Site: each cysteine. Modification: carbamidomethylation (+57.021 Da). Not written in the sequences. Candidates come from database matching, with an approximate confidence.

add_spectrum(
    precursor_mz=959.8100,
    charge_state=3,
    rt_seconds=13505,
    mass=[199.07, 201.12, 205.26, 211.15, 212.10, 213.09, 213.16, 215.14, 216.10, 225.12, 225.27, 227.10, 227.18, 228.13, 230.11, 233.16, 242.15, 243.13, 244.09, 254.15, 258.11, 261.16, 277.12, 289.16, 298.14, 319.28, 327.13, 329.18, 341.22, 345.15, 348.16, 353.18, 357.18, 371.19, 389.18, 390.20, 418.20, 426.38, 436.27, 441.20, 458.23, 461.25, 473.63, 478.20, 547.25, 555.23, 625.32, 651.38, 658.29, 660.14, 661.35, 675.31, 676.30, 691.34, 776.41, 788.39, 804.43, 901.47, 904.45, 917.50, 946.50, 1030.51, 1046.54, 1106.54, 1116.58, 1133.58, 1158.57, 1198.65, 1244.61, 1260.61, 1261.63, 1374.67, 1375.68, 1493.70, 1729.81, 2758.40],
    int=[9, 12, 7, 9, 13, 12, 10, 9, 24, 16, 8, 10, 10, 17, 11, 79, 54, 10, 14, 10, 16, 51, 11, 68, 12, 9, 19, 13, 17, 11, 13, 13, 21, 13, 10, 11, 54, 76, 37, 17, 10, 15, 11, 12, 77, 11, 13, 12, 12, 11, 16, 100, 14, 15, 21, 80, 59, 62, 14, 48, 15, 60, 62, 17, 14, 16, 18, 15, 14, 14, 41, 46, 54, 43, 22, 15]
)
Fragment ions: y(2) +NR (289.16), y(3) +E (418.20), y(4) +E (547.25), y(5) +Q (675.31), y(6) +L (788.39), y(7) +L (901.47), y(8) +E (1030.51), y(9) +Q (1158.57), y(11) +DT (1374.67), b(10)-H2O (1116.58), b(11)-H2O (1244.61), int(SQL) (329.18), int(QEL-H2O) (353.18), int(LQD) (357.18), int(QEL) (371.19), y(11) iso1 (1375.68)
Assignment: [Acetyl]-LTKDFSALESQLQDTQELLQEENR
Match probability: 70%
Alternative assignments: LTK[Acetyl]DFSALESQLQDTQELLQEENR, probability 20%
The peaks do not settle the modification site.
Protein: Myosin-9 (MYH9, P35579)
Species: Homo sapiens

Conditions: Sample source (organism): Homo sapiens. Recorded for this sample: material: eutopic endometrial stromal cells; method: SILAC spike-in standard, Q Exactive LC-MS/MS. Protease used: trypsin. The fragments were produced by HCD.